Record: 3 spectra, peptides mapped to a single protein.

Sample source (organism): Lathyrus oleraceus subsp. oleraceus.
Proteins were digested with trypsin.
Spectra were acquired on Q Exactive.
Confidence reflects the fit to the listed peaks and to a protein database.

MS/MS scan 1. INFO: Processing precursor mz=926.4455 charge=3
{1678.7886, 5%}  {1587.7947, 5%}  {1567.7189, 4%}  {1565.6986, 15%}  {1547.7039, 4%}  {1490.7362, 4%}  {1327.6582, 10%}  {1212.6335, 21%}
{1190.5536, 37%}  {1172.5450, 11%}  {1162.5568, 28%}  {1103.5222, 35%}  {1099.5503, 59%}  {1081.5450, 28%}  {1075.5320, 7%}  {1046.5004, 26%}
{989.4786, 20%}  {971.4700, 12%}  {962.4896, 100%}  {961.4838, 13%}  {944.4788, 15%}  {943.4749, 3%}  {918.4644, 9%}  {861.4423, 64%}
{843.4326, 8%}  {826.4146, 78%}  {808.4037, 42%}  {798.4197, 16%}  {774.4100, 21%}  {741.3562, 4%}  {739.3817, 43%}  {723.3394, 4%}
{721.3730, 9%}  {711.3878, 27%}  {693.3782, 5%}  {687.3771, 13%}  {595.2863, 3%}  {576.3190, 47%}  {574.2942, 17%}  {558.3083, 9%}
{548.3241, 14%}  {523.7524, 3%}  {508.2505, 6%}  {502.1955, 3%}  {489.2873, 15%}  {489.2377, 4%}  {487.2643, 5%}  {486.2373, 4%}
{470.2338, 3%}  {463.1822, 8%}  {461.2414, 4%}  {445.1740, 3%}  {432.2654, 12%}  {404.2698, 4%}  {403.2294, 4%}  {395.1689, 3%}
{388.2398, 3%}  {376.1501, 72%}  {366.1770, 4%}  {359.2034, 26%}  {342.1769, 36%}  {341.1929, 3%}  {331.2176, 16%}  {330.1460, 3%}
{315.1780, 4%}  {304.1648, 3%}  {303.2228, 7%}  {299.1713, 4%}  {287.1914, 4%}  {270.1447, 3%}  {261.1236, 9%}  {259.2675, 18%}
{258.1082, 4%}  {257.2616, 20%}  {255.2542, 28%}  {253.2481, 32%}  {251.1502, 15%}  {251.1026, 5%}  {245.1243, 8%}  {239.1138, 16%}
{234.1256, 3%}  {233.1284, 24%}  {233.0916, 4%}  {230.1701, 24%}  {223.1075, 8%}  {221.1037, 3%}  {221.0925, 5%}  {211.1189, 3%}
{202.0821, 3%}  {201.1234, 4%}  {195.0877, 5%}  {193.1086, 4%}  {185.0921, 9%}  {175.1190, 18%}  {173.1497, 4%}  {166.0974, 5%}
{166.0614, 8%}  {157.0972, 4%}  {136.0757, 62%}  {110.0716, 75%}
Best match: [+229.1629]-TTGSYSYGGSPYDIHTSSLSQPSR
Est. probability: 0.99
Assignments: 110.0716 is imm. H, 136.0757 is imm. Y, 157.0972 is int(SP-CO), 175.1190 is y1, 185.0921 is int(SP), 201.1234 is int(SL), 202.0821 is int(GGS), 211.1189 is int(HT-CO), 221.0925 is int(YG), 221.1037 is int(HT-H2O), 223.1075 is int(SY-CO), 230.1701 is cleaved tag, 233.0916 is int(SY-H2O), 233.1284 is int(PY-CO), 239.1138 is int(HT), 245.1243 is y2-NH3, 251.1026 is int(SY), 251.1502 is int(IH), 261.1236 is int(PY), 303.2228 is a1, 331.2176 is b1, 341.1929 is y3-H2O, 342.1769 is y3-NH3, 359.2034 is y3, 366.1770 is int(DIH), 376.1501 is int(PYD), 404.2698 is a2, 432.2654 is b2, 463.1822 is int(SPYD), 470.2338 is y4-NH3, 487.2643 is y4, 489.2377 is int(PYDI), 489.2873 is b3, 548.3241 is a4, 558.3083 is b4-H2O, 574.2942 is y5, 576.3190 is b4, 687.3771 is y6, 711.3878 is a5, 721.3730 is b5-H2O, 739.3817 is b5, 774.4100 is y7, 798.4197 is a6, 808.4037 is b6-H2O, 826.4146 is b6, 843.4326 is y8-H2O, 861.4423 is y8, 944.4788 is y9-H2O, 961.4838 is a7, 962.4896 is y9, 971.4700 is b7-H2O, 989.4786 is b7, 1046.5004 is b8, 1075.5320 is a9, 1081.5450 is y10-H2O, 1099.5503 is y10, 1103.5222 is b9, 1162.5568 is a10, 1172.5450 is b10-H2O, 1190.5536 is b10, 1212.6335 is y11, 1327.6582 is y12, 1490.7362 is y13, 1565.6986 is b13, 1678.7886 is b14

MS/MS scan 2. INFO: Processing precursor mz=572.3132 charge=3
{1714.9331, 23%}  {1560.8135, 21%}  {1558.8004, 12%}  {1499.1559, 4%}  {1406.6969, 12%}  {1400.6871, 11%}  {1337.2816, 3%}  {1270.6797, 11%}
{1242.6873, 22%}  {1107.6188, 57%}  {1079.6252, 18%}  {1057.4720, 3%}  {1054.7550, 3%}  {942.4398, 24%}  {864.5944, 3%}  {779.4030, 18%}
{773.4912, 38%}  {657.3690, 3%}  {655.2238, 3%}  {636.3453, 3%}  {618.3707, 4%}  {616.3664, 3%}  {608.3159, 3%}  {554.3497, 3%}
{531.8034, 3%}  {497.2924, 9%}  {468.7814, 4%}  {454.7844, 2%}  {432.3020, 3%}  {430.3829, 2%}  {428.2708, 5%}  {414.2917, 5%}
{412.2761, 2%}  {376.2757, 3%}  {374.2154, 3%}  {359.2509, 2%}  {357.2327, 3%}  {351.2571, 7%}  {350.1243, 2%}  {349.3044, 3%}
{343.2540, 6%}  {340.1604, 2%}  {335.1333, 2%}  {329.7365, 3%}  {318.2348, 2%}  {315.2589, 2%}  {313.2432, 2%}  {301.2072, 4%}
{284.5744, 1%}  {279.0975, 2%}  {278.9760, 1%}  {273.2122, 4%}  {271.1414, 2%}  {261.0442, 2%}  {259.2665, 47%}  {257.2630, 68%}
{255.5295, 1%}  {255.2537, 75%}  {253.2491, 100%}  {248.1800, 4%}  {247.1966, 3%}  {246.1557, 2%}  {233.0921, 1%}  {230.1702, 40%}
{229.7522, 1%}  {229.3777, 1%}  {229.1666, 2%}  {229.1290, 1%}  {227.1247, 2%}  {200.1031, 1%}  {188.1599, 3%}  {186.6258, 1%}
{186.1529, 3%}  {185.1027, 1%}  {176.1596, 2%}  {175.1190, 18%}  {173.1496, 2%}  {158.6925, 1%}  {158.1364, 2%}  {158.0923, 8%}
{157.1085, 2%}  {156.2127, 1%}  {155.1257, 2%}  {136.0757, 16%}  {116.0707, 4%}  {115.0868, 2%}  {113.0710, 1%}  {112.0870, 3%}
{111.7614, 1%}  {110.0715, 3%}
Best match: [+229.1629]-AK[+229.1629]DYGNYAQAR
Est. probability: 0.99
Assignments: 112.0870 is imm. R-NH3, 136.0757 is imm. Y, 157.1085 is y1-H2O, 158.0923 is y1-NH3, 175.1190 is y1, 229.1290 is y2-NH3, 230.1702 is cleaved tag, 246.1557 is y2, 271.1414 is int(AQA), 273.2122 is a1, 301.2072 is b1, 329.7365 is b2++, 335.1333 is int(YGN), 374.2154 is y3, 468.7814 is b4++, 497.2924 is b5++, 608.3159 is y5, 773.4912 is b3, 942.4398 is y8, 1057.4720 is y9, 1079.6252 is a6, 1107.6188 is b6, 1242.6873 is a7, 1270.6797 is b7, 1714.9331 is parent

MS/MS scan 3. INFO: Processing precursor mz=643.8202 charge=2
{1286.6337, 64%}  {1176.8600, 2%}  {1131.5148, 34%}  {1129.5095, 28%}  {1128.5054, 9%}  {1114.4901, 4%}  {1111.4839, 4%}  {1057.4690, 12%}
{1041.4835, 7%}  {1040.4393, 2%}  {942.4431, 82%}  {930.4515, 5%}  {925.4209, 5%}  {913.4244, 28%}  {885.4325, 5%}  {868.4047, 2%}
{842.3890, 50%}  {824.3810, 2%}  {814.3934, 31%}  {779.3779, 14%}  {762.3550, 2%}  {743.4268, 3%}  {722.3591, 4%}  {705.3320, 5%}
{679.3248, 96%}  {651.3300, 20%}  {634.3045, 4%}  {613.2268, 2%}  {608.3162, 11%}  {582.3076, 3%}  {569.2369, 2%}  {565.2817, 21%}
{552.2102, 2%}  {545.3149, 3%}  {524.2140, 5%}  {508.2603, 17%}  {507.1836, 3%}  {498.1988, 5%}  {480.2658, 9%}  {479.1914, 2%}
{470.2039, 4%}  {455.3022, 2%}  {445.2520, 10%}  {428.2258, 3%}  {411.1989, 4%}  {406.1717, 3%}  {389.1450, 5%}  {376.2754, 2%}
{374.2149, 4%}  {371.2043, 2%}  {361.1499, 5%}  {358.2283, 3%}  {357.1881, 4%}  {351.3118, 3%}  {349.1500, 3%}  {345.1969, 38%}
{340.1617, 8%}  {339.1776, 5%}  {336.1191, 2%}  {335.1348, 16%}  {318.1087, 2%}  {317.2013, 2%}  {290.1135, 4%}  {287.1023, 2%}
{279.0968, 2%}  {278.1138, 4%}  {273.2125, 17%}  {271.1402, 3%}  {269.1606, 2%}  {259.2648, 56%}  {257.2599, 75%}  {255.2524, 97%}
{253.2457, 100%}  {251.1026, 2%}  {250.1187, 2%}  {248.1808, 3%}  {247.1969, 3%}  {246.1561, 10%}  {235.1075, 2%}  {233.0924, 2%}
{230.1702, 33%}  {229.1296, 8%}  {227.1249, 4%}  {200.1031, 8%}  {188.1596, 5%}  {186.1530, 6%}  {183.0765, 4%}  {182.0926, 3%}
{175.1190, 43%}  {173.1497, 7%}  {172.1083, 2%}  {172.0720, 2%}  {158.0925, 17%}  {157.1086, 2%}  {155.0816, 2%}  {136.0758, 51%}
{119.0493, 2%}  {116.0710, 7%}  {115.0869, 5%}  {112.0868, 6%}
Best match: [+229.1629]-DYGNYAQAR
Est. probability: 0.99
Assignments: 112.0868 is imm. R-NH3, 136.0758 is imm. Y, 157.1086 is y1-H2O, 158.0925 is y1-NH3, 172.0720 is int(GN), 172.1083 is int(AQ-CO), 175.1190 is y1, 200.1031 is int(AQ), 229.1296 is y2-NH3, 230.1702 is cleaved tag, 235.1075 is int(YA), 246.1561 is y2, 250.1187 is int(NY-CO), 271.1402 is int(AQA), 278.1138 is int(NY), 317.2013 is a1, 335.1348 is int(YGN), 345.1969 is b1, 349.1500 is int(NYA), 357.1881 is y3-NH3, 374.2149 is y3, 406.1717 is int(GNYA), 428.2258 is y4-NH3, 445.2520 is y4, 480.2658 is a2, 498.1988 is int(YGNY), 508.2603 is b2, 565.2817 is b3, 608.3162 is y5, 651.3300 is a4, 679.3248 is b4, 705.3320 is y6-NH3, 722.3591 is y6, 762.3550 is y7-NH3, 779.3779 is y7, 814.3934 is a5, 824.3810 is b5-H2O, 842.3890 is b5, 885.4325 is a6, 913.4244 is b6, 925.4209 is y8-NH3, 942.4431 is y8, 1041.4835 is b7, 1286.6337 is parent

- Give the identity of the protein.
  Oleosin (KIW84_050867, A0A9D4WKG4, Pisum sativum).

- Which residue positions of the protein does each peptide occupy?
  TTGSYSYGGSPYDIHTSSLSQPSR (8-31), AKDYGNYAQAR (139-149), DYGNYAQAR (141-149).

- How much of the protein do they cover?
  35 out of 158 residues (22%).